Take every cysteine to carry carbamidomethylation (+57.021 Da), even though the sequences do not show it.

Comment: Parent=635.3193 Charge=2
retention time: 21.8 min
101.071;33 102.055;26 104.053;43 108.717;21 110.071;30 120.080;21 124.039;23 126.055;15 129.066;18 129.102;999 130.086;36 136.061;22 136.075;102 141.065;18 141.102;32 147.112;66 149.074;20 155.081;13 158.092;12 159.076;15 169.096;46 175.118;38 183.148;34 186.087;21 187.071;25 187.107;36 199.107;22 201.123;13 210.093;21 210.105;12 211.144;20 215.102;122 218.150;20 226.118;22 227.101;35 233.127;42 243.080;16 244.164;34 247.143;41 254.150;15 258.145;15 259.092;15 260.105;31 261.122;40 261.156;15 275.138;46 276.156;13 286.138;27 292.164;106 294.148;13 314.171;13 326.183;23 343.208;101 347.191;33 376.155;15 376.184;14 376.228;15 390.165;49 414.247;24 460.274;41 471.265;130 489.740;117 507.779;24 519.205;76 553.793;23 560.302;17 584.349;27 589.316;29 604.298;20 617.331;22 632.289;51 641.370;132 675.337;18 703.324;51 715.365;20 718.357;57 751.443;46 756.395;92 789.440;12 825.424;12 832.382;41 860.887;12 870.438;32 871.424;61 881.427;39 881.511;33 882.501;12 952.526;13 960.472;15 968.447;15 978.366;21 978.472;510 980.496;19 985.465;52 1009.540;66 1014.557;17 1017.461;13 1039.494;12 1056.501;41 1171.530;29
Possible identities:
1. YKPYEELAEK 0.99
PTMs: none
Molecular formula: C59H88N12O19
Calculated monoisotopic mass: 1268.6289 Da
Mass error: -3.8 ppm
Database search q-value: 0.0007
Termini: one end was not made by the enzyme
Assignments: imm E = 102.055, y1-H2O = 129.102, y1-NH3 = 130.086, imm Y = 136.075, y1 = 147.112, y2-H2O = 258.145, b2-NH3 = 275.138, y2 = 276.156, b2 = 292.164, internal ELA = 314.171, y3 = 347.191, internal PYE = 390.165, y4 = 460.274, y8++ = 489.740, internal PYEE = 519.205, y9++ = 553.793, y5 = 589.316, internal PYEEL = 632.289, internal PYEELA = 703.324, y6 = 718.357, y7 = 881.427, y8 = 978.472

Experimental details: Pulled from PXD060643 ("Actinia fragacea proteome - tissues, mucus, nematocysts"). Sample from Actinia fragacea. The sample: extract: SDT buffer protein extract, trypsin digest. Peptides were produced with trypsin as the protease. Which instrument and fragmentation? Q Exactive HF and HCD.